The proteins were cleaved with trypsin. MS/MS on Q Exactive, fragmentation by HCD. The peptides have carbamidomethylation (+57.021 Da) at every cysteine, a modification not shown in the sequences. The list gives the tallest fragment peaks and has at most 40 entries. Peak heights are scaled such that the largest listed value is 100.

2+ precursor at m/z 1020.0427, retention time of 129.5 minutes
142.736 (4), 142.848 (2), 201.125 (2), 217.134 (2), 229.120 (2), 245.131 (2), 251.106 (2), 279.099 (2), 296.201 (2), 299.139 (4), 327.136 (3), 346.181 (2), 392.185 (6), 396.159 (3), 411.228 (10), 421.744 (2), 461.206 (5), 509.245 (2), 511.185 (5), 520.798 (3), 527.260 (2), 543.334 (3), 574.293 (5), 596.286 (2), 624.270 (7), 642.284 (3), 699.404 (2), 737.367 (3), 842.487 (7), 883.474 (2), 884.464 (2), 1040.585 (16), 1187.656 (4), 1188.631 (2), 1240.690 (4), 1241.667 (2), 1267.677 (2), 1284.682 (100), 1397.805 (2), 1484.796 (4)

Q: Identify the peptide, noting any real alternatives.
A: LDYYSIPFPTPTTPLTGR - secure, 99%

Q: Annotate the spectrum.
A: 1284.682 is y12, 1040.585 is y10, 842.487 is y8, 624.270 is b5-H2O, 392.185 is b3, 1484.796 is y14, 1187.656 is y11, 642.284 is b5, 543.334 is y5, 520.798 is y10++, 327.136 is int. YY, 737.367 is b6-H2O, 527.260 is int. YYSI, 1397.805 is y13, 1267.677 is y12-NH3, 245.131 is int. PF, 346.181 is int. FPT, 279.099 is int. DY, 699.404 is y13++, 201.125 is a2, 251.106 is int. YS, 217.134 is int. PF-CO, 229.120 is b2

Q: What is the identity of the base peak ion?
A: m/z 1284.682 = y12; the last 12 residues (PFPTPTTPLTGR), charge 1+.

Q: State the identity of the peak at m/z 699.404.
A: m/z 699.404 is labelled y13++, which refers to the last 13 residues (IPFPTPTTPLTGR), charge 2+.

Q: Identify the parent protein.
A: Ubiquitin-associated protein 2-like (UBAP2L, Q14157), residues 832 to 849.

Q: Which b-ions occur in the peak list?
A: b2, b3 and b5.